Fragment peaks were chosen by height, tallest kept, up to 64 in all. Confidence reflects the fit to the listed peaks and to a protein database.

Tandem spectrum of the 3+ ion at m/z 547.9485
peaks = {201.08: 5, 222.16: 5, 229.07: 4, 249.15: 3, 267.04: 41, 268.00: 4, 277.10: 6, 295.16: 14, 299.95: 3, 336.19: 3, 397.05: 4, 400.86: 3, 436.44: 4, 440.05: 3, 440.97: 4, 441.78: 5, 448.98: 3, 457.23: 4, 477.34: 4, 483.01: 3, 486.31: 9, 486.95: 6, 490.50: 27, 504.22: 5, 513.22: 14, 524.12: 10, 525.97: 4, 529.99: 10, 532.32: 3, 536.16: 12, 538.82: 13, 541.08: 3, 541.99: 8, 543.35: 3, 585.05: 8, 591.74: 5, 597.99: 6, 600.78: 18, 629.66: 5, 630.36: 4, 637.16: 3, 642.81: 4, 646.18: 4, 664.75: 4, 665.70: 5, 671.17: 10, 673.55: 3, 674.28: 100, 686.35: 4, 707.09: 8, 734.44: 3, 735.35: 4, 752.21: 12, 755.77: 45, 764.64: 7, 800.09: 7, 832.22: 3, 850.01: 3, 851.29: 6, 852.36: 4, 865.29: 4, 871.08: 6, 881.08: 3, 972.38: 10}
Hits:
* MYFEVTAEGTPLRK: 99%
Theoretical neutral mass: 1640.8232 Da
Precursor error: +0.3 ppm
Matched intensity: 50%
Bond coverage: 7 of 13
Measured neutral mass: 1640.824 Da
Stretches of unproven order: T6-E8, G9-T10, P11-K14
Fragment assignments: 267.04 a2 | 295.16 b2 | 486.31 b8++ | 513.22 y4 | 536.16 y10++ | 541.99 precursor-H2O+++ | 600.78 y11++ | 671.17 y6 | 674.28 y12++ | 755.77 y13++ | 972.38 y9

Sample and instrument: The protease used was trypsin. Tandem mass spectra were obtained on Orbitrap Fusion Lumos by means of HCD fragmentation. Fragment tolerance: 0.5 m/z.